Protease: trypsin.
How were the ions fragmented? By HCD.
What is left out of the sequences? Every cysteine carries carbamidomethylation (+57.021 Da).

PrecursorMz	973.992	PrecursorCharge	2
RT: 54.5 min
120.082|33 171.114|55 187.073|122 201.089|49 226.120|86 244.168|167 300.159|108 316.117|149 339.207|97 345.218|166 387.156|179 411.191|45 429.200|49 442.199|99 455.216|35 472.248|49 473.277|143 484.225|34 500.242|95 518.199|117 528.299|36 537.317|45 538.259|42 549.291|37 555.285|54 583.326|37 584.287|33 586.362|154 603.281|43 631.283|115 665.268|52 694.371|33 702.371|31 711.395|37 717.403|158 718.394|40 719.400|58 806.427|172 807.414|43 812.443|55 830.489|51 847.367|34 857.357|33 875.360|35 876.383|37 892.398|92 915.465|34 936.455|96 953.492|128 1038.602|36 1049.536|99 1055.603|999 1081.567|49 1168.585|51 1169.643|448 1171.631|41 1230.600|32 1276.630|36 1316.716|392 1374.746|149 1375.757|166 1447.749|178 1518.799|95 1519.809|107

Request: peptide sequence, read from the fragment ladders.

The precursor appears at m/z 973.992 with charge 2+; its neutral mass is 1945.969 Da.

For the y series, read from the C-terminus and start from water plus a proton (19.018):
y2 244.168: +225.150 = a gap, perhaps K + P
y3 345.218: +101.050 = T
y4 473.277: +128.059 = Q
y5 586.362: +113.085 = L/I
y6 717.403: +131.041 = M
y7 830.489: +113.086 = L/I
y9 1055.603: +225.114 = a gap, perhaps P + Q
y10 1169.643: +114.040 = N
y11 1316.716: +147.073 = F
y12 1447.749: +131.033 = M
y13 1518.799: +71.050 = A
Interval from the last y ion to the full peptide (MH+): 428.18 = a gap, not read here

b series read N-terminus first; origin at a proton (1.007):
b2 171.114: +170.107 = a gap, perhaps A + V, or G + L/I
b3 300.159: +129.045 = E
b4 429.200: +129.041 = E
b5 500.242: +71.042 = A
b6 631.283: +131.041 = M
b8 892.398: +261.115 = a gap, perhaps F + N
b(n) 1230.600: +338.202 = a gap, not read here

Putting the steps together: <gap 170.107>EEAMFN<gap 225.114>LMLQT<gap 225.150>. This is not a full sequence. L stands for leucine or isoleucine, which have the same mass.

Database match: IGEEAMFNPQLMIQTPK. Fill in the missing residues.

170.107: IG, 170.106 by calculation
225.114: PQ, 225.111 by calculation
225.150: PK, 225.148 by calculation
Peptide mass: 1945.964 Da (calculated).

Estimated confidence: high
Peak assignments:
120.08 imm(F)
171.11 b2
187.07 internal GE
201.09 internal EA
226.12 internal PQ
244.17 y2
300.16 b3
316.12 internal GEE
339.21 internal PQL
345.22 y3
387.16 internal GEEA
411.19 b4-H2O
429.20 b4
472.25 a5
473.28 y4
500.24 b5
528.30 y9++
586.36 y5
631.28 b6
711.40 internal PQLMIQ
717.40 y6
830.49 y7
875.36 b8-NH3
892.40 b8
1055.60 y9
1169.64 y10
1230.60 b11
1316.72 y11
1447.75 y12
1518.80 y13
1519.81 y13 13C